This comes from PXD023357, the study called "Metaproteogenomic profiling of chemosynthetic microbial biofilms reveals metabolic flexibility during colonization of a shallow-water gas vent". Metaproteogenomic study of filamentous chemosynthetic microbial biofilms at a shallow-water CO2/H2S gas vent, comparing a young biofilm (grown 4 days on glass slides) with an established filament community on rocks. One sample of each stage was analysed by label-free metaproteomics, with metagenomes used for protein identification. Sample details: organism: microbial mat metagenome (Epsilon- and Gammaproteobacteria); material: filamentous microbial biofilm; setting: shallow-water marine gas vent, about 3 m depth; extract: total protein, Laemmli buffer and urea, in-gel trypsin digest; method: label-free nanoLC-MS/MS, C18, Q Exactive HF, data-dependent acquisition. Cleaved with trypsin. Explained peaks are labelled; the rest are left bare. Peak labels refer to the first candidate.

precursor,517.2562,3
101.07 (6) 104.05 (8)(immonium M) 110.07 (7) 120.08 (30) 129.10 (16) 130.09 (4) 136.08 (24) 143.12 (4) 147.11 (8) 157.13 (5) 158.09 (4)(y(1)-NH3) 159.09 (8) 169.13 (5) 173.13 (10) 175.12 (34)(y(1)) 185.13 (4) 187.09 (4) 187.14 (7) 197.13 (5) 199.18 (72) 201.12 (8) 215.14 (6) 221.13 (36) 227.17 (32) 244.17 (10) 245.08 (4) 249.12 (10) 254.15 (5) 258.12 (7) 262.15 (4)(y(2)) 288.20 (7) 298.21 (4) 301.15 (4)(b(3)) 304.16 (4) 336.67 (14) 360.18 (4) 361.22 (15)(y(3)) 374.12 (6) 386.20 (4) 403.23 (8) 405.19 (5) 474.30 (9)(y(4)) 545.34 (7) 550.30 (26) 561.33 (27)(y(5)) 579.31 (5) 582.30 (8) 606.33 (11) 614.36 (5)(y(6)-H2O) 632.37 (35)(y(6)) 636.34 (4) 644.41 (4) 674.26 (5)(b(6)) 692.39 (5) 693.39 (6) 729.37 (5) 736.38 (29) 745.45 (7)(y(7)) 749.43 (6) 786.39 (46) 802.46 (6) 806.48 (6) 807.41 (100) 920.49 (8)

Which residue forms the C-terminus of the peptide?
R = arginine.

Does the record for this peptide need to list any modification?
No, there is none to report.

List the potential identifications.
NSVDEEMIASIVSR
Confidence: very high, 99%
Other candidates: nothing close

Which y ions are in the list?
y1, y2, y3, y4, y5, y6 and y7.

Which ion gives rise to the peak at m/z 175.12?
The signal at m/z 175.12 is annotated y(1): the last residue (R), charge 1+.